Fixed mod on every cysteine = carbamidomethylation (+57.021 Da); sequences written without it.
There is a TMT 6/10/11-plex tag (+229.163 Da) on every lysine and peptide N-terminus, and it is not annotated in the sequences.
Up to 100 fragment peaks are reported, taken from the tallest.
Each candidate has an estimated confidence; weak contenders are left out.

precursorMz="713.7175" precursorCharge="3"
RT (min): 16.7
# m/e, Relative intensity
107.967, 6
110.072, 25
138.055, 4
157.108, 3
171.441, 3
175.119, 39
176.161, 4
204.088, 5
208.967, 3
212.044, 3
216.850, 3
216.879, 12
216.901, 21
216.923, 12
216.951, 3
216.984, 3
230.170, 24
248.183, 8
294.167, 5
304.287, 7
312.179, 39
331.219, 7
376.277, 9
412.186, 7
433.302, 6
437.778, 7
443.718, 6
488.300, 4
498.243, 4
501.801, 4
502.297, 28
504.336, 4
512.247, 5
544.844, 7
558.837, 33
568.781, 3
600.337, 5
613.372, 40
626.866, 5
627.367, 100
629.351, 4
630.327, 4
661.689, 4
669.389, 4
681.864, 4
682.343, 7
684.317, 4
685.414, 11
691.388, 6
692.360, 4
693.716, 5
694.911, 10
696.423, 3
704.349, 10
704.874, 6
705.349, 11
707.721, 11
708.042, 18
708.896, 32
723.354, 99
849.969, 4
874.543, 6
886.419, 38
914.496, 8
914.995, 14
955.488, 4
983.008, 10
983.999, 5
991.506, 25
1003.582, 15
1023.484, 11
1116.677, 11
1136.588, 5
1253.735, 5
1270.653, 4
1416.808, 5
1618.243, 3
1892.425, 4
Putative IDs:
- SKAEELHYPQGEHR (99%)
Modified residues: only the fixed ones
Formula: C88[13C]8H149N25[15N]2O28
Bonds covered: 9 of 13
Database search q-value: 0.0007
Specificity: one end was not made by the enzyme
Assignments:
m/z 110.07: immonium H
m/z 157.11: y1-H2O
m/z 175.12: y1
m/z 230.17: cleaved tag
m/z 294.17: y2-H2O
m/z 312.18: y2
m/z 412.19: PQGE internal
m/z 437.78: b4 2+
m/z 443.72: y7 2+
m/z 498.24: y4
m/z 502.30: b5 2+
m/z 512.25: y8 2+
m/z 558.84: b6 2+
m/z 568.78: y9 2+
m/z 627.37: b7 2+
m/z 705.35: y6-H2O
m/z 707.72: precursor-H2O 3+
m/z 708.04: precursor-NH3 3+
m/z 708.90: b8 2+
m/z 723.35: y6
m/z 849.97: b11 2+
m/z 874.54: b4
m/z 886.42: y7
m/z 914.50: b12 2+
m/z 915.00: b12 2+ M+1
m/z 983.01: b13 2+
m/z 1003.58: b5
m/z 1023.48: y8
m/z 1116.68: b6
m/z 1253.74: b7
m/z 1416.81: b8

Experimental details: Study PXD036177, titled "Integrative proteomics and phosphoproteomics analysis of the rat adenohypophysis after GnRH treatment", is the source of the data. The sample comes from Rattus norvegicus. The sample: material: adenohypophysis; multiplexed conditions: negative control and GnRH (gonadorelin) treated. The peptides come from proteins digested with trypsin. Note that the data were acquired on Q Exactive HF with HCD fragmentation.